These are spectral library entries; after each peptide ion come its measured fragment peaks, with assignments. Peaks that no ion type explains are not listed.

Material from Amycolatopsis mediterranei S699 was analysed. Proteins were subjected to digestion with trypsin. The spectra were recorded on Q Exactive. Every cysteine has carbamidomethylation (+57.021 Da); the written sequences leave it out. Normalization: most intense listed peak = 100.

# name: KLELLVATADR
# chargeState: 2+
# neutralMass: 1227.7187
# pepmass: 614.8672
Peak m/z | Int. [%] | annotation
---: | ---: | ---:
86.097 | 53 | immonium L/I
101.108 | 6 | a1
143.118 | 47 | int VA-CO
158.092 | 14 | y1-NH3
171.113 | 17 | int VA
175.119 | 46 | y1
185.165 | 7 | int LV-CO
213.160 | 6 | int LV
215.139 | 6 | int LE-CO
224.176 | 7 | b2-H2O
225.158 | 5 | b2-NH3
242.186 | 16 | b2
243.134 | 14 | int LE
353.218 | 8 | b3-H2O
356.218 | 7 | int LEL
371.229 | 15 | b3
462.232 | 16 | y4
484.314 | 8 | b4
533.266 | 44 | y5
569.405 | 4 | a5
597.391 | 12 | b5
606.352 | 6 | parent-NH3^2+
632.335 | 71 | y6
745.419 | 64 | y7
858.504 | 53 | y8
987.545 | 100 | y9
1100.630 | 53 | y10
Conf.: confident

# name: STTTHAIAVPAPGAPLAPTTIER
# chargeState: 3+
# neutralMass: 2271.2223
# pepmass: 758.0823
Peak m/z | Int. [%] | annotation
---: | ---: | ---:
169.097 | 9 | int PA
171.113 | 2 | int AV
175.119 | 4 | y1
183.149 | 19 | int PL-CO
211.144 | 23 | int PL
226.118 | 30 | int APG
268.167 | 2 | int AVP
282.181 | 21 | int APL
323.172 | 17 | int PAPG
394.210 | 9 | int PAPGA
490.265 | 3 | b10^2+
499.288 | 26 | y9^2+
507.290 | 9 | int PGAPLA
518.291 | 3 | y4
528.239 | 5 | b5
599.276 | 21 | b6
611.842 | 16 | y12^2+
712.362 | 20 | b7
716.394 | 74 | y6
783.398 | 38 | b8
787.428 | 32 | y7
864.443 | 3 | b9-H2O
882.467 | 81 | b9
900.509 | 17 | y8
980.523 | 3 | y9-NH3
997.568 | 100 | y9
1050.562 | 27 | b11
1068.593 | 4 | y10
1125.616 | 13 | y11
1222.678 | 23 | y12
1275.652 | 10 | b14
1293.719 | 3 | y13
Conf.: confident

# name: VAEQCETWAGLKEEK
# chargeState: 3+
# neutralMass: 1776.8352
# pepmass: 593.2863
Peak m/z | Int. [%] | annotation
---: | ---: | ---:
129.066 | 19 | int AG
129.102 | 68 | y1-H2O
130.086 | 7 | y1-NH3
133.043 | 6 | immonium C(cam)
143.118 | 100 | a2
147.113 | 16 | y1
159.092 | 42 | immonium W
171.113 | 61 | b2
173.092 | 8 | int AE-CO
201.087 | 16 | int AE
240.098 | 20 | int EQ-H2O
258.109 | 9 | int EQ
258.145 | 19 | y2-H2O
272.069 | 7 | int CE-H2O
276.156 | 21 | y2
290.079 | 14 | int CE
329.146 | 8 | int AEQ
387.188 | 7 | y3-H2O
391.126 | 15 | int CET
405.199 | 9 | y3
531.287 | 7 | y9^2+
533.300 | 32 | y4
595.808 | 9 | y10^2+
675.823 | 34 | y11^2+
703.398 | 42 | y6
730.848 | 20 | y12-H2O^2+
731.343 | 52 | y12-NH3^2+
739.859 | 8 | y12^2+
774.438 | 50 | y7
795.356 | 27 | y13-H2O^2+
804.370 | 28 | y13^2+
831.390 | 6 | y14-NH3^2+
839.888 | 28 | y14^2+
960.516 | 30 | y8
1061.551 | 32 | y9
1190.600 | 9 | y10
1350.638 | 17 | y11
Conf.: confident